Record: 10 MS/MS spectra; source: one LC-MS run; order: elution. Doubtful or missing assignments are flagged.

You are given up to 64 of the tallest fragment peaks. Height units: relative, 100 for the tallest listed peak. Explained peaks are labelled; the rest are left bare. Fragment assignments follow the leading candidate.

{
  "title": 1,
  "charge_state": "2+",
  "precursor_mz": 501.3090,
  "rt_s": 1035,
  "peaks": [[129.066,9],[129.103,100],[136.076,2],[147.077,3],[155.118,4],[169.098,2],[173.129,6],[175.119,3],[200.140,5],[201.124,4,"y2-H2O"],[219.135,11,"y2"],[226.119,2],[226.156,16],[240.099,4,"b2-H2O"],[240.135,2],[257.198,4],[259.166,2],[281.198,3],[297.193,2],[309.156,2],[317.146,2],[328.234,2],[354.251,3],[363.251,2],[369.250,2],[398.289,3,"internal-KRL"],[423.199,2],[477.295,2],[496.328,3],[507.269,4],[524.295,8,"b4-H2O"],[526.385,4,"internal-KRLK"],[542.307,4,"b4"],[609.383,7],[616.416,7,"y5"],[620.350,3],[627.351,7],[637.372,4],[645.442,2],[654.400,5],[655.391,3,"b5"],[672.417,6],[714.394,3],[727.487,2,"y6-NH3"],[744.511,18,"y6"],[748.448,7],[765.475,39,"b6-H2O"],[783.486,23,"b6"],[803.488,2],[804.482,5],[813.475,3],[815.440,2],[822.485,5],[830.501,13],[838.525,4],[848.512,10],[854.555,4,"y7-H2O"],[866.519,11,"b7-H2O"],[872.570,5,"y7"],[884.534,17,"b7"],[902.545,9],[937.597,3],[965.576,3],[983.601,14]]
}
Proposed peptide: EQKRLKTV, 0.99
Elemental formula: C43H80N14O13; Monoisotopic mass: 1000.6029 Da

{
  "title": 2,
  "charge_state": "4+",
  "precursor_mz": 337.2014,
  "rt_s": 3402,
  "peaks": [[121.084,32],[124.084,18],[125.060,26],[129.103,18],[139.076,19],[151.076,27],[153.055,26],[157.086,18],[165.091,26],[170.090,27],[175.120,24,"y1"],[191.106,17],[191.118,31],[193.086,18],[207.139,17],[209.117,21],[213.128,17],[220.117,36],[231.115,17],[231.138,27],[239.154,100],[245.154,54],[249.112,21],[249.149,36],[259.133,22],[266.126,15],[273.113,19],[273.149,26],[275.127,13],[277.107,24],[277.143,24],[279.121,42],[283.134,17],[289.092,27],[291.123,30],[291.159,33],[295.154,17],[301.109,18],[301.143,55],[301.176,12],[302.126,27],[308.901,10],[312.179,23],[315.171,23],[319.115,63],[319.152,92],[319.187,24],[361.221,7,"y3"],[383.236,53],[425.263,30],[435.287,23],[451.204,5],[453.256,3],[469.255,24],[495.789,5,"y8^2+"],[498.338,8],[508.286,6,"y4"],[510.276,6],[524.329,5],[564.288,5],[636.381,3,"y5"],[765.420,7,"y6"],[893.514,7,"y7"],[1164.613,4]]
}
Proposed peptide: ELLPKEKFVSR, 0.90
Elemental formula: C62H104N16O17; Monoisotopic mass: 1344.7765 Da

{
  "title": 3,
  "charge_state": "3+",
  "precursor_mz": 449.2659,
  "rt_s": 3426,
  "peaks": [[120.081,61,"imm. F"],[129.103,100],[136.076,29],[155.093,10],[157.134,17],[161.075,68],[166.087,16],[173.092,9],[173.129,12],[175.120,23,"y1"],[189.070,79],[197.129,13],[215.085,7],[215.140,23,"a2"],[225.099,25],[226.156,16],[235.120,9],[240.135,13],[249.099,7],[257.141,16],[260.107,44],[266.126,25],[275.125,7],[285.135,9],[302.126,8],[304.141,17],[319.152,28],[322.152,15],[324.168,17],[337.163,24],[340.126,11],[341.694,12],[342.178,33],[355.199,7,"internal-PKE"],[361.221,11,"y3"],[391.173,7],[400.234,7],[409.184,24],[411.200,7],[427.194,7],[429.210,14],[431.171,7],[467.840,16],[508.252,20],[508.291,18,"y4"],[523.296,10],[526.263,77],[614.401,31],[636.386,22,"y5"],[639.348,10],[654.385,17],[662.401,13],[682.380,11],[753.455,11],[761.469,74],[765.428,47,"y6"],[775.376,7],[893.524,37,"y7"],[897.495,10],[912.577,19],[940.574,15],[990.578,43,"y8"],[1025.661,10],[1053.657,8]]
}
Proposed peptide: ELLPKEKFVSR, 0.99
Elemental formula: C62H104N16O17; Monoisotopic mass: 1344.7765 Da

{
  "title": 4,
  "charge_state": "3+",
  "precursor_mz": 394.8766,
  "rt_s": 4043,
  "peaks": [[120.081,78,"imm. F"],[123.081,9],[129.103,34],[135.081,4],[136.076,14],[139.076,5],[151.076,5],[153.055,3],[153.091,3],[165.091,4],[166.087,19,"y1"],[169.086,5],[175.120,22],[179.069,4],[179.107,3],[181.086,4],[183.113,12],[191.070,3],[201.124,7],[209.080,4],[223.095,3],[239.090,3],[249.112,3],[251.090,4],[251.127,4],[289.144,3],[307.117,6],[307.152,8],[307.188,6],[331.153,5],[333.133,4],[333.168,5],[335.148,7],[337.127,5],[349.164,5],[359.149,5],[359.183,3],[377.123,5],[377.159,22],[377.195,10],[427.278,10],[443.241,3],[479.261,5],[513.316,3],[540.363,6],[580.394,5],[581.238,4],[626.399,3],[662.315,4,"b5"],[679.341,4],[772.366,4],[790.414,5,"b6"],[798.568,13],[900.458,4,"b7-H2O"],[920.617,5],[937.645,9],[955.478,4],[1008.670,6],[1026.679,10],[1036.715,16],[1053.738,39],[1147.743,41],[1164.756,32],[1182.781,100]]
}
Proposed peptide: KEEQFKQVF, 0.40

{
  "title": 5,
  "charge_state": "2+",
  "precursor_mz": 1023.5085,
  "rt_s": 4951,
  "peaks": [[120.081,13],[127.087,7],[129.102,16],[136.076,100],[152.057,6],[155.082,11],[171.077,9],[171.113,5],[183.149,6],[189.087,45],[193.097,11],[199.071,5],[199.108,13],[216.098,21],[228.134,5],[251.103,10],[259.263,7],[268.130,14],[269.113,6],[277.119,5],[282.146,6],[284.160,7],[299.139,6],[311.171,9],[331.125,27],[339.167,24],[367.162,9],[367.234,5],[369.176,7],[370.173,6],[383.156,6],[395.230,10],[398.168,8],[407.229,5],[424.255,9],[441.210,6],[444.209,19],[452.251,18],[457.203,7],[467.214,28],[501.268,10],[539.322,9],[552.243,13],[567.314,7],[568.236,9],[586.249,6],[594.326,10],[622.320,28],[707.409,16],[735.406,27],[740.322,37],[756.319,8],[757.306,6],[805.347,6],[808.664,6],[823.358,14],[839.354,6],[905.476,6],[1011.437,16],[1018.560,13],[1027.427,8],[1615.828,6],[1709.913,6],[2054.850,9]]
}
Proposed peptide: no reliable match

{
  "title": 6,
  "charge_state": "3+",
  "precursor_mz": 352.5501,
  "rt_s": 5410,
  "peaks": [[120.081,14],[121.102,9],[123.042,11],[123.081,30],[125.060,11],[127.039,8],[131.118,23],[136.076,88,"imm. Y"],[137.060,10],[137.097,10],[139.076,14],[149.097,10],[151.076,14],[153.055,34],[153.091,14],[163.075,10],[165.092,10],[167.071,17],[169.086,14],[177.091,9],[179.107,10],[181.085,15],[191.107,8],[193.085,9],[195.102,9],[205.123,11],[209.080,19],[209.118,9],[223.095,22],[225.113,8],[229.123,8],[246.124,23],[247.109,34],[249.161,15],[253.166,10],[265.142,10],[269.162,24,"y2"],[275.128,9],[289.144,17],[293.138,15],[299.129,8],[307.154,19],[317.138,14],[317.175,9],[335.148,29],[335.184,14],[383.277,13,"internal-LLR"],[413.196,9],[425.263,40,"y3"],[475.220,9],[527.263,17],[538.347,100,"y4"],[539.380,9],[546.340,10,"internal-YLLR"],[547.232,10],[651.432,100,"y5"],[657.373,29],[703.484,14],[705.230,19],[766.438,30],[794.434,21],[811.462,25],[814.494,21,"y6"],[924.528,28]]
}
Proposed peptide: LQYLLRHL, 0.99
Elemental formula: C50H82N14O11; Monoisotopic mass: 1054.6287 Da

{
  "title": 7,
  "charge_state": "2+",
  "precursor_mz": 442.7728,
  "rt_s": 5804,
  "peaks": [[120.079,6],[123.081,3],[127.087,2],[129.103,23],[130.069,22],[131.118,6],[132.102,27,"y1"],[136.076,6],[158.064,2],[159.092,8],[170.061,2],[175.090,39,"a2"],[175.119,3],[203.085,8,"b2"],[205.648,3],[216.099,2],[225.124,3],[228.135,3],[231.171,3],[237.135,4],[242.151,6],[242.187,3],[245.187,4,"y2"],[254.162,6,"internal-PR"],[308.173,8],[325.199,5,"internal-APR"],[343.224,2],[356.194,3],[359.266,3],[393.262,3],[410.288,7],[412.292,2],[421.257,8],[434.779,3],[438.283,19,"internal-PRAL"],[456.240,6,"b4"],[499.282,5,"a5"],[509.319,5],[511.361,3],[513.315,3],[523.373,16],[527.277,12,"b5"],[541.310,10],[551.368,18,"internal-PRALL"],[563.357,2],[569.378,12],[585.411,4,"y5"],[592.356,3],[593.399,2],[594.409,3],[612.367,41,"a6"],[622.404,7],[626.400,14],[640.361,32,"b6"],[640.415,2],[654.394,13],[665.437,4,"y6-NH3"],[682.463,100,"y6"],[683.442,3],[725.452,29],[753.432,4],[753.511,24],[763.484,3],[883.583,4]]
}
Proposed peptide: MAPRALLL, 0.98
Elemental formula: C40H73N11O9S; Monoisotopic mass: 883.5313 Da

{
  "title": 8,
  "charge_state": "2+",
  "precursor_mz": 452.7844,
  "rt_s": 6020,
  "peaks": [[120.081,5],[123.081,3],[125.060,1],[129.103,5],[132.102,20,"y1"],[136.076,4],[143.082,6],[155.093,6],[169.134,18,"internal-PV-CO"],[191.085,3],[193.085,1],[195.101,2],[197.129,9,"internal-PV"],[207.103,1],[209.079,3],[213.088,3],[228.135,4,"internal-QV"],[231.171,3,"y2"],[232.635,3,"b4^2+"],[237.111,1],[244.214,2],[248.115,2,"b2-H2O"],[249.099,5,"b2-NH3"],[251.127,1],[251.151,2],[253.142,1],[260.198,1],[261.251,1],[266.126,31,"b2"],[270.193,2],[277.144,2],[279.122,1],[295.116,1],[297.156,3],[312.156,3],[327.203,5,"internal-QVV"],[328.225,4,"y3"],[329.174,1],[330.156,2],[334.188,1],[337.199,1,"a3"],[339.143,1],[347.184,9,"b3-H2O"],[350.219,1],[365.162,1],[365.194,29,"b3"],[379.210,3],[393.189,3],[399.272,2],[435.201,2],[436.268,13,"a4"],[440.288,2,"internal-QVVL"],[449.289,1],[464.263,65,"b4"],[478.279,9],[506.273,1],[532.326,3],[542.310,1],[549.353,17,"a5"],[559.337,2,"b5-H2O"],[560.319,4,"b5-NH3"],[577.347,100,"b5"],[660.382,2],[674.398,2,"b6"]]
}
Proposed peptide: HQVVLPVL, 0.90
Elemental formula: C43H73N11O10; Monoisotopic mass: 903.5542 Da

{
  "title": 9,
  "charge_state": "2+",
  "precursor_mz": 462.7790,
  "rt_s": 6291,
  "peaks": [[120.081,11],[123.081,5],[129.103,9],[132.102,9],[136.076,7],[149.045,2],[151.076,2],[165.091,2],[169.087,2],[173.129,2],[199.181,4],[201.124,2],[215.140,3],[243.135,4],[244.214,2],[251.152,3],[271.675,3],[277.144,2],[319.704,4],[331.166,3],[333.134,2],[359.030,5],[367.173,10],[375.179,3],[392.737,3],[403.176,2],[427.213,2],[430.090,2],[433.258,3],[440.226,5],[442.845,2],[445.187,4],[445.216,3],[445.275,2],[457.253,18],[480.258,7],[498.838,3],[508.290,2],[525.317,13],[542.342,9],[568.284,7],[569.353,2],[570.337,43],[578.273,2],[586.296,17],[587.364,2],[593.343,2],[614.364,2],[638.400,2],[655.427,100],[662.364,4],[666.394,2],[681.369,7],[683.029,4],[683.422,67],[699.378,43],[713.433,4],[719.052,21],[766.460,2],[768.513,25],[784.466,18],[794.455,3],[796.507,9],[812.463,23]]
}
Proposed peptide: no peptide assigned

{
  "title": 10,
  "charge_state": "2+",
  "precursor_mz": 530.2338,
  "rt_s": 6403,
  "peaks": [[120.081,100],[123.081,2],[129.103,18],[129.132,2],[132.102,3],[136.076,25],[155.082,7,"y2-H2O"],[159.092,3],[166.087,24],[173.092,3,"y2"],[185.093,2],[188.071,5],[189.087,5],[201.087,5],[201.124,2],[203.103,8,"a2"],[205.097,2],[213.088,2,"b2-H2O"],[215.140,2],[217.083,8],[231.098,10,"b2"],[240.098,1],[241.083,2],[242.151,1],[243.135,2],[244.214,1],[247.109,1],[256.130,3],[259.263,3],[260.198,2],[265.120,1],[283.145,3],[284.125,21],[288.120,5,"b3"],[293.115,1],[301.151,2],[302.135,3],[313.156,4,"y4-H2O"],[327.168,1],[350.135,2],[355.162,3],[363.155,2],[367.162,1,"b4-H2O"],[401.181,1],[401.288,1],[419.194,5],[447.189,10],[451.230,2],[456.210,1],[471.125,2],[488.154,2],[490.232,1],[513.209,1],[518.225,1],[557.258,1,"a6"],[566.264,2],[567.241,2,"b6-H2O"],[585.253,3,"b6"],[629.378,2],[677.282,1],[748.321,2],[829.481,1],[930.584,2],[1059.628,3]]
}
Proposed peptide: ETGPEAGSSAPG, 0.40; else ETCLNWFF, 0.20
More than one sequence is compatible with the scan.

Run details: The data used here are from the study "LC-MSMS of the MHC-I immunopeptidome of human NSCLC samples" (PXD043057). In terms of species, the sample is from Homo sapiens. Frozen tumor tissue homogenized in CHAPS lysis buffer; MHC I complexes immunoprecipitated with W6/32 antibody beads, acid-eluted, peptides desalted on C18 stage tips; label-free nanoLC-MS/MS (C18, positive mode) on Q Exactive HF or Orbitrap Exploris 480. Recorded for this sample: material: lung tumor tissue; clinical group: non-small cell lung carcinoma; extract: MHC class I immunoprecipitation (W6/32), eluted peptides. These peptides were analyzed without prior protease digestion.